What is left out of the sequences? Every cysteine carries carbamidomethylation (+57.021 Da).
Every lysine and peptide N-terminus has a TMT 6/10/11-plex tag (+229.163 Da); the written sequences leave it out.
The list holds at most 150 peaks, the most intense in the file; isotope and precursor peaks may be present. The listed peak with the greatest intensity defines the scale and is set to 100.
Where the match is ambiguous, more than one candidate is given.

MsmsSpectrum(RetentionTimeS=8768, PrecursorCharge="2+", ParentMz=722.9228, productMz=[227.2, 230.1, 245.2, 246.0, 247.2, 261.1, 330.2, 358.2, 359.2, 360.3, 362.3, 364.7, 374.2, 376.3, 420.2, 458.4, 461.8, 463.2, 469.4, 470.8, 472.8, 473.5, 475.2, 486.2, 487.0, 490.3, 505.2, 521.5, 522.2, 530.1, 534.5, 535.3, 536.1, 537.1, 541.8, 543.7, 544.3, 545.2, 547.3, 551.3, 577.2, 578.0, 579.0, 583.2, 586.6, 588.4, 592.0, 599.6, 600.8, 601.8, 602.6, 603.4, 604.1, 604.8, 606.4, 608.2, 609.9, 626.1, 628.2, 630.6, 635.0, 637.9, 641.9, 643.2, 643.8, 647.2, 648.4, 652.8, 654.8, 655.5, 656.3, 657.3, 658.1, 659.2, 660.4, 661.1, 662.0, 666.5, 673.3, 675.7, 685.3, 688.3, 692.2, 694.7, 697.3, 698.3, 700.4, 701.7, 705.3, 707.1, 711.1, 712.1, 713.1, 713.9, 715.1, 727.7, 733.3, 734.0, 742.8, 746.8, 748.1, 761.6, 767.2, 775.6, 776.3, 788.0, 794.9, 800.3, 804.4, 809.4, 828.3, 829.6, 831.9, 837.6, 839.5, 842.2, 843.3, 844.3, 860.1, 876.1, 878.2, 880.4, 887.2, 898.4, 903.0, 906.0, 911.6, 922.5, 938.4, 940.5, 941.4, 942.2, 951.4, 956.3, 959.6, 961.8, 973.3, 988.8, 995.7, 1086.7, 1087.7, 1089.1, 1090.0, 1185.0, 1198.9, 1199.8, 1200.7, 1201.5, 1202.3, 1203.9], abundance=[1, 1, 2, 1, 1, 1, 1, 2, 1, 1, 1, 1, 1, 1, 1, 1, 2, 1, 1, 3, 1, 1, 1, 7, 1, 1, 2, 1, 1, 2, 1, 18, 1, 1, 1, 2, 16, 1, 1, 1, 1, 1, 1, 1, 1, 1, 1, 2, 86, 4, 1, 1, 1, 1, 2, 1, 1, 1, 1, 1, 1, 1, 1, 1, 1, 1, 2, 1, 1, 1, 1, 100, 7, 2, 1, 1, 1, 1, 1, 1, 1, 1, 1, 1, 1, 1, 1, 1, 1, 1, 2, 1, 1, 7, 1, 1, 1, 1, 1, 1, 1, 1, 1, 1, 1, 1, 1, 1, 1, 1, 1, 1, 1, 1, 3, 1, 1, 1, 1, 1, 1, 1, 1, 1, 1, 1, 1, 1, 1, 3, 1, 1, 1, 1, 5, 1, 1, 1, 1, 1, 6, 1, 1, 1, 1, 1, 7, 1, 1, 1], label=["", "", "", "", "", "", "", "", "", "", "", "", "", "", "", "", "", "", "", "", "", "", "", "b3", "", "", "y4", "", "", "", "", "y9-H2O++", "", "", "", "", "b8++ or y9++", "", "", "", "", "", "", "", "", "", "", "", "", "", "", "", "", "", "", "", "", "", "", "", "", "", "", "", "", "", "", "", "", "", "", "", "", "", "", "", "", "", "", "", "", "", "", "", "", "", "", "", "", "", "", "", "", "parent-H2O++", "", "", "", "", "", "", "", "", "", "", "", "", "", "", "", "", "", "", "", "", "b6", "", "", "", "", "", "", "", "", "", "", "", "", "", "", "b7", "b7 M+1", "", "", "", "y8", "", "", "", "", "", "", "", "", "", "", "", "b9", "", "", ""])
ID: GAQPQQTFLLL (highly likely, 90%)
Modified residues: only the fixed ones
Error: +1.5 ppm
Bond coverage: 4 of 10
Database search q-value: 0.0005
Protein: Apoptosis inhibitory 5 (PAPYR_4400, A0ABQ8UMG6)
Order taken from the database: G1-Q3, P4-Q6, F8-L9

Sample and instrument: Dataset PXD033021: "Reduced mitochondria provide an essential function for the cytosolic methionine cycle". Taxonomy: Paratrimastix pyriformis. Conditions of this sample: material: cells; tmt channels: differential centrifugation subcellular fractions (LOPIT). The proteins underwent trypsin digestion. For these measurements the instrument was Orbitrap Fusion and fragmentation was done by CID. MS2 resolution: low (0.5 m/z tolerance).